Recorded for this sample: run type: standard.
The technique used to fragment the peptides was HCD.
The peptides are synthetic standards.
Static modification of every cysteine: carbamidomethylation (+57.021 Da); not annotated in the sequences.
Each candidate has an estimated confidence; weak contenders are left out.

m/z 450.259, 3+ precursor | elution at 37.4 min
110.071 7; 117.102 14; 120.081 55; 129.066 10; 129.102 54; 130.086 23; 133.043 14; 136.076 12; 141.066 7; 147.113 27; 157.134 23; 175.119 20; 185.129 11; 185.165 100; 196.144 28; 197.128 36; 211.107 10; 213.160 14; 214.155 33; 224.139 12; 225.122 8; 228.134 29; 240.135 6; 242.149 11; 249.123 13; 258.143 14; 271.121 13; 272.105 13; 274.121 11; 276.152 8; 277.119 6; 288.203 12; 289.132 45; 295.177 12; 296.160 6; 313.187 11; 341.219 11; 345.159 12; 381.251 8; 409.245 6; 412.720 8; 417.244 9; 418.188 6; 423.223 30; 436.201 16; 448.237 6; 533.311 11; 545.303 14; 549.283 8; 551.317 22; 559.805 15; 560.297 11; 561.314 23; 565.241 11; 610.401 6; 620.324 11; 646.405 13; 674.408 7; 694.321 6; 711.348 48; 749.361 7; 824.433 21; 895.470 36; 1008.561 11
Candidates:
- LVQLAICKFEK (prob. 99%)
PTMs: only the fixed ones
Molecular formula: C62H105N15O16S
Calculated monoisotopic mass: 1347.7584 Da
Intensity explained: 70%
Bond coverage: 9 of 10
Ion assignments: a2 (185.17); imm. F (120.08); y1-H2O (129.10); y5 (711.35); CK internal (289.13); y7 (895.47); QL-CO internal (214.16); y3 (423.22); VQ internal (228.13); y1 (147.11); y1-NH3 (130.09); LA-CO internal (157.13); y4 (551.32); y6 (824.43); CKF internal (436.20); y9-H2O++ (559.81); y2-H2O (258.14); imm. C(cam) (133.04); b2 (213.16); FE-CO internal (249.12); AIC internal (345.16); y9-NH3++ (560.30); CKFE internal (565.24); QL internal (242.15); y4-H2O (533.31); b3 (341.22); QLA internal (313.19); y8 (1008.56); IC internal (274.12); LA internal (185.13); y2 (276.15); y6++ (412.72); ICKF internal (549.28); FE internal (277.12); y5-NH3 (694.32); y7++ (448.24)